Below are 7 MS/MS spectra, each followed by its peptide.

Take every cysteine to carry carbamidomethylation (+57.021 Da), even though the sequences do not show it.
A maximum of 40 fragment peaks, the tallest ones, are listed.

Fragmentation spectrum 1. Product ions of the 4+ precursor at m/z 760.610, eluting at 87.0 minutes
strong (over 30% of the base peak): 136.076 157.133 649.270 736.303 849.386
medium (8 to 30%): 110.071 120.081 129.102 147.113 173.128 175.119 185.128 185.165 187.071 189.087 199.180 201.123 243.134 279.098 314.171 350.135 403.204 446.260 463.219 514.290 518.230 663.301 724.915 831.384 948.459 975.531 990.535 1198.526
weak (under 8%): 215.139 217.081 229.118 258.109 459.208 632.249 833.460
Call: ALYDAELSQMQTHISDTSVVLSMDNNR with an M+1 precursor 0.90
Formula: C126H204N36O47S2; Monoisotopic mass: 3037.4121 Da; Backbone bonds with an ion: 10 of 26
Peak identities: 110.071 [immonium H]; 136.076 [immonium Y]; 157.133 [a2]; 173.128 [internal LS-CO]; 175.119 [y1]; 185.128 [b2]; 187.071 [internal DA]; 189.087 [internal TS]; 201.123 [internal LS]; 215.139 [internal EL-CO]; 217.081 [internal DT]; 243.134 [internal EL]; 279.098 [internal YD]; 314.171 [internal AEL]; 350.135 [internal YDA]; 403.204 [y3]; 463.219 [b4]; 518.230 [y4]; 632.249 [y5-NH3]; 649.270 [y5]; 663.301 [b6]; 736.303 [y6]; 831.384 [y7-H2O]; 849.386 [y7]; 948.459 [y8]

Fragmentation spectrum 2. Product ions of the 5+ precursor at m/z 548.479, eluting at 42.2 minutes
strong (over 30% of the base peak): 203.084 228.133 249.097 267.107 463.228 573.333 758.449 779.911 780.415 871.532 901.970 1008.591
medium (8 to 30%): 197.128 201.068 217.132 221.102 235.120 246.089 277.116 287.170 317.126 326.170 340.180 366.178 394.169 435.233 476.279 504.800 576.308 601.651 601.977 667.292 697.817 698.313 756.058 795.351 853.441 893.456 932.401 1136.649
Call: GVAMNPVEHPFGGGNHQHIGKPSTIR with an M+1 precursor 0.90
Formula: C119H185N39O34S; Monoisotopic mass: 2736.3667 Da; Backbone bonds with an ion: 10 of 25
Peak identities: 197.128 [internal PV]; 203.084 [internal AM]; 228.133 [b3]; 235.120 [internal HP]; 246.089 [internal MN]; 249.097 [internal EH-H2O]; 267.107 [internal EH]; 287.170 [y5++]; 317.126 [internal AMN]; 326.170 [internal PVE]; 366.178 [internal VEH]; 463.228 [internal PVEH]; 476.279 [y4]; 504.800 [y9++]; 573.333 [y5]; 601.651 [y17+++]; 758.449 [y7]; 779.911 [y15++]; 780.415 [y15++ M+1]; 853.441 [y16++]; 871.532 [y8]; 893.456 [y17-NH3++]; 901.970 [y17++]; 1008.591 [y9]; 1136.649 [y10]

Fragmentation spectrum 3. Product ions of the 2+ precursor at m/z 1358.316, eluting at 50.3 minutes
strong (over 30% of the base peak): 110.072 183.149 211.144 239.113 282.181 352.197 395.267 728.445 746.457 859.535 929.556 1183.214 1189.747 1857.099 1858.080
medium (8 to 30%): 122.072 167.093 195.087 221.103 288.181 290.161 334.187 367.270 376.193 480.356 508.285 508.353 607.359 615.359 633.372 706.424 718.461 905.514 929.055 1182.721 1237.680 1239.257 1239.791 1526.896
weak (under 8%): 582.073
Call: THLPLALLPQTLLDQKVKVVYVAR 0.90
Formula: C127H215N33O32; Monoisotopic mass: 2714.6211 Da; Backbone bonds with an ion: 9 of 23
Peak identities: 110.072 [immonium H]; 183.149 [internal LP-CO]; 211.144 [internal LP]; 221.103 [b2-H2O]; 239.113 [b2]; 282.181 [internal PLA]; 334.187 [b3-H2O]; 352.197 [b3]; 395.267 [internal LPLA]; 508.285 [y4]; 508.353 [internal PLALL]; 607.359 [y5]; 615.359 [b6-H2O]; 633.372 [b6]; 706.424 [y6]; 718.461 [a7]; 728.445 [b7-H2O]; 746.457 [b7]; 859.535 [b8]; 929.055 [y16++]; 929.556 [y16++ M+1]; 1182.721 [y21++]; 1183.214 [y21++ M+1]; 1189.747 [y10]; 1239.257 [y22++]; 1526.896 [b14]; 1857.099 [y16]

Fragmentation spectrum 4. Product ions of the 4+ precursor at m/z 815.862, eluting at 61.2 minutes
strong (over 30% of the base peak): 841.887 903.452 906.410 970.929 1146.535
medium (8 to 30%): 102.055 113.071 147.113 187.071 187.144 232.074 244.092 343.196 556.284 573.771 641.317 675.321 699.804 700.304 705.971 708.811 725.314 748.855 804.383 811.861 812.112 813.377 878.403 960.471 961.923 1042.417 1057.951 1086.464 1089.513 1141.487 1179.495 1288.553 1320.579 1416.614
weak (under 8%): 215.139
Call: (carb)-AFVHWYVGEGMEEGEFSEAREDMAALEK 0.85
Formula: C143H206N36O48S2; Monoisotopic mass: 3259.4227 Da; Backbone bonds with an ion: 7 of 27
Peak identities: 102.055 [immonium E]; 147.113 [y1]; 187.071 [internal GE]; 244.092 [internal GEG]; 675.321 [y12++]; 725.314 [b12++]; 748.855 [y13++]; 813.377 [y14++]; 841.887 [y15++]; 961.923 [y17-H2O++]; 970.929 [y17++]; 1320.579 [b11]

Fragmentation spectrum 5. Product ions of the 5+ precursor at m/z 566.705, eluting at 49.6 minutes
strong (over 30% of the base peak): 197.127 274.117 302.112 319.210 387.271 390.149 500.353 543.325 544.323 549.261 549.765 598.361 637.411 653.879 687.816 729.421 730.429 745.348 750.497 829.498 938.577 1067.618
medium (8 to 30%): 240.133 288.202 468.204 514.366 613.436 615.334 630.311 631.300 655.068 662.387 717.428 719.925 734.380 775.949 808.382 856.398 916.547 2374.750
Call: QLEDGRTLSDYNIQKESTLHLVLR with an M+1 precursor 0.90
Formula: C122H202N36O41; Monoisotopic mass: 2827.4828 Da; Backbone bonds with an ion: 10 of 23
Peak identities: 288.202 [y2]; 319.210 [y5++]; 387.271 [y3]; 468.204 [b4-H2O]; 500.353 [y4]; 549.261 [b10-H2O++]; 549.765 [b10-H2O++ M+1]; 598.361 [y10++]; 637.411 [y5]; 653.879 [y11-NH3++]; 662.387 [y11++]; 687.816 [b12-H2O++]; 750.497 [y6]; 775.949 [y13++]; 808.382 [b14-H2O++]; 938.577 [y8]; 1067.618 [y9]

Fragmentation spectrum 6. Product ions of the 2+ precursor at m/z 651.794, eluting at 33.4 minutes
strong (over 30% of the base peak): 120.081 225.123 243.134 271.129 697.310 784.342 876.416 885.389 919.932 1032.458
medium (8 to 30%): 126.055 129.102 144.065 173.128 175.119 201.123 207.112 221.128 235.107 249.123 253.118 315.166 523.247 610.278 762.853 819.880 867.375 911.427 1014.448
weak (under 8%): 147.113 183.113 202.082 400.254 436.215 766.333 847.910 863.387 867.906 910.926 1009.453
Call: (ac)-EVFTSSSSSSSR 0.99
Formula: C52H83N15O24; Monoisotopic mass: 1301.5735 Da; Backbone bonds with an ion: 8 of 11
Peak identities: 120.081 [immonium F]; 144.065 [a1]; 175.119 [y1]; 221.128 [internal FT-CO]; 243.134 [a2]; 249.123 [internal FT]; 253.118 [b2-H2O]; 271.129 [b2]; 436.215 [y4]; 523.247 [y5]; 610.278 [y6]; 697.310 [y7]; 766.333 [y8-H2O]; 784.342 [y8]; 867.375 [b8]; 885.389 [y9]; 1014.448 [y10-H2O]; 1032.458 [y10]

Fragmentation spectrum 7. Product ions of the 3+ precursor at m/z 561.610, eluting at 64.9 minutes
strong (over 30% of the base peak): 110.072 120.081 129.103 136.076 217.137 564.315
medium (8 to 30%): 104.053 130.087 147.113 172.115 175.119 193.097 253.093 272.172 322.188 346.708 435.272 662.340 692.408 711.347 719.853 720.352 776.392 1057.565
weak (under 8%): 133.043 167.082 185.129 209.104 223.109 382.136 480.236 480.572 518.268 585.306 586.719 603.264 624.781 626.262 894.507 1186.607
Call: MLDHEYTTKEIFR 0.99
Formula: C75H115N19O23S; Monoisotopic mass: 1681.8134 Da; Backbone bonds with an ion: 11 of 12
Peak identities: 104.053 [immonium M]; 110.072 [immonium H]; 120.081 [immonium F]; 136.076 [immonium Y]; 175.119 [y1]; 217.137 [a2]; 253.093 [internal DH]; 322.188 [y2]; 346.708 [y5++]; 382.136 [internal DHE]; 435.272 [y3]; 480.236 [y11+++]; 480.572 [y11+++ M+1]; 564.315 [y4]; 624.781 [b10++]; 626.262 [b5]; 662.340 [y10++]; 692.408 [y5]; 719.853 [y11++]; 720.352 [y11++ M+1]; 776.392 [y12++]; 894.507 [y7]; 1057.565 [y8]; 1186.607 [y9]

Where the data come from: The sample was prepared from Homo sapiens. Peptides were produced with trypsin as the protease. Dissociation method: HCD.